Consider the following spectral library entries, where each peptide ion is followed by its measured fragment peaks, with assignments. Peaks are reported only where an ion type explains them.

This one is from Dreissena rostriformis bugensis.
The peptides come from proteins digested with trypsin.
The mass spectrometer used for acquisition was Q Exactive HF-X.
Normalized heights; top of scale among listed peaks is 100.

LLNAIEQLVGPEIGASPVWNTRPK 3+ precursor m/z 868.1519
mz:129.102 int:28 [y1-H2O]
mz:159.092 int:39 [immonium W]
mz:185.129 int:21 [AI internal]
mz:186.088 int:31 [NA internal]
mz:199.181 int:64 [a2]
mz:227.102 int:25 [PE internal]
mz:227.175 int:61 [b2]
mz:258.109 int:23 [EQ internal]
mz:284.124 int:44 [GPE internal]
mz:299.172 int:59 [y5-H2O²⁺]
mz:341.221 int:57 [b3]
mz:353.182 int:31 [IEQ-H2O internal]
mz:371.191 int:33 [IEQ internal]
mz:412.256 int:70 [b4]
mz:615.352 int:28 [y5]
mz:776.409 int:22 [y14²⁺]
mz:801.435 int:41 [y6]
mz:804.927 int:57 [y15²⁺]
mz:805.431 int:64 [y15²⁺+i]
mz:854.453 int:43 [y16²⁺]
mz:997.556 int:97 [y8]
mz:1039.543 int:28 [y19²⁺]
mz:1084.601 int:53 [y9]
mz:1212.647 int:100 [y11]
mz:1325.716 int:28 [y12]
mz:1608.838 int:46 [y15]
Conf.: firm